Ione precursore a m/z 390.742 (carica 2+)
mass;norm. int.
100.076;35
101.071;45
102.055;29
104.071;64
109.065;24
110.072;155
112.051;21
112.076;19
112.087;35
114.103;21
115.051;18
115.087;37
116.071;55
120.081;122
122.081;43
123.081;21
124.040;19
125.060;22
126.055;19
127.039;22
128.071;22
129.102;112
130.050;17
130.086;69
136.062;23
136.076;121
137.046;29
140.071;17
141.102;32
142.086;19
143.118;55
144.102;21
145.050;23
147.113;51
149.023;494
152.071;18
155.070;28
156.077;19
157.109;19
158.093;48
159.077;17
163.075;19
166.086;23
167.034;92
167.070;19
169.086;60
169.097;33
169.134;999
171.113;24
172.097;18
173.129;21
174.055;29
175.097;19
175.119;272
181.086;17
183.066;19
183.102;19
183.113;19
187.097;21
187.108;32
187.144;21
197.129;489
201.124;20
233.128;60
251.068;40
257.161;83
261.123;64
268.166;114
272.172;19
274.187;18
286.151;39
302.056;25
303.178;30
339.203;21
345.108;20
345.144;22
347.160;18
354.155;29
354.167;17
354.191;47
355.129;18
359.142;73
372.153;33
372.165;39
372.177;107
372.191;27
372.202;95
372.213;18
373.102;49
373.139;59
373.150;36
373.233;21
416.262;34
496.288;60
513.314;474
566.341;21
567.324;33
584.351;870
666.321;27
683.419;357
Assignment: PVAPLQR
Estimated confidence: 99%
Mods: none; Elemental formula: C35H61N11O9; Monoisotopic mass: 779.4654 Da; Bond coverage: 6 of 6; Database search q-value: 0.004; Peptide ends: one end was not made by the enzyme
Peak annotations: 169.134 a2, 584.351 y5, 197.129 b2, 513.314 y4, 683.419 y6, 175.119 y1, 268.166 b3, 257.161 y4++, 496.288 y4-NH3, 143.118 VA-CO internal, 158.093 y1-NH3, 101.071 immonium Q, 286.151 y2-NH3, 112.087 immonium R-NH3, 416.262 y3, 169.097 AP internal, 567.324 y5-NH3, 141.102 AP-CO internal, 303.178 y2, 171.113 VA internal, 339.203 PLQ internal, 157.109 y1-H2O

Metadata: Canvas samples extracted in GuHCl/TCEP/CAA/Tris at 80°C, LysC then trypsin digestion, C18 stage-tip cleanup; nanoLC C18 77 min gradient, DDA on Q Exactive HF (pilot top12, main top10) or Q Exactive HF-X. The sample: material: painting ground layer (canvas). Proteins were subjected to digestion with trypsin. Data were collected with HCD fragmentation on Q Exactive HF.